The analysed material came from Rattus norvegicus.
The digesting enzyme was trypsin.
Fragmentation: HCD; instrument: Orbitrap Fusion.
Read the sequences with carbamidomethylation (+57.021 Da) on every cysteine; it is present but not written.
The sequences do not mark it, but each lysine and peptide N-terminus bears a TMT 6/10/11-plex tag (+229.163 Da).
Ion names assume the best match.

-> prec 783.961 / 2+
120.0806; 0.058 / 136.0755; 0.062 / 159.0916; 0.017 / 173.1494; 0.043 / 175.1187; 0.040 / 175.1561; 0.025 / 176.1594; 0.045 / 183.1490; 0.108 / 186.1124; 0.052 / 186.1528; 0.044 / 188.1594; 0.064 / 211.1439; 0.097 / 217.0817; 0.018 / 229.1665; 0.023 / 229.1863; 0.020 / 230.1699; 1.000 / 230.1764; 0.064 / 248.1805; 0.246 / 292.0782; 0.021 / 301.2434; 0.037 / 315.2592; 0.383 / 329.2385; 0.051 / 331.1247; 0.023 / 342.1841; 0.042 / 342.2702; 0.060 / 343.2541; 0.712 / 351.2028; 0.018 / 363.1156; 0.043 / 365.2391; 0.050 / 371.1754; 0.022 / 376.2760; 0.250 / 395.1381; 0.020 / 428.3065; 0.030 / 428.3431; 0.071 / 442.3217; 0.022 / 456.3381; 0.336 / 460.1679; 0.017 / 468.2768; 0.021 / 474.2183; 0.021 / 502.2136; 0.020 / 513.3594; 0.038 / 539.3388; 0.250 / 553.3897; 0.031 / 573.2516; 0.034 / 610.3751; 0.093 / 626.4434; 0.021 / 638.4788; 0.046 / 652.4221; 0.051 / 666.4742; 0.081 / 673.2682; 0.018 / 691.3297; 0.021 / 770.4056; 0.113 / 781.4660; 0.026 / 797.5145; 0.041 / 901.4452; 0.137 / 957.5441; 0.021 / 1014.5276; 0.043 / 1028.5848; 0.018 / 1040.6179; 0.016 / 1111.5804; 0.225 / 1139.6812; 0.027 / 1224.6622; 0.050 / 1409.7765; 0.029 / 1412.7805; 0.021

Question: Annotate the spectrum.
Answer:
- imm Y, 136.0755
- internal-LP-CO, 183.1490
- internal-LP, 211.1439
- tag ion, 230.1699
- internal-MC, 292.0782
- a1, 315.2592
- internal-PIM, 342.1841
- b1, 343.2541
- internal-MCA, 363.1156
- y1, 376.2760
- internal-CAY, 395.1381
- a2, 428.3431
- b2, 456.3381
- internal-PIMC, 502.2136
- y2, 539.3388
- b3, 553.3897
- internal-PIMCA, 573.2516
- y3, 610.3751
- a4, 638.4788
- b4, 666.4742
- y4, 770.4056
- b5, 797.5145
- y5, 901.4452
- b6, 957.5441
- y6, 1014.5276
- b7, 1028.5848
- y7, 1111.5804
- y8, 1224.6622

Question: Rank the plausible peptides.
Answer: LLPIMCAYK, 99%

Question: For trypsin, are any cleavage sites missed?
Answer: None were missed.

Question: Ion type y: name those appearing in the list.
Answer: y1, y2, y3, y4, y5, y6, y7 and y8.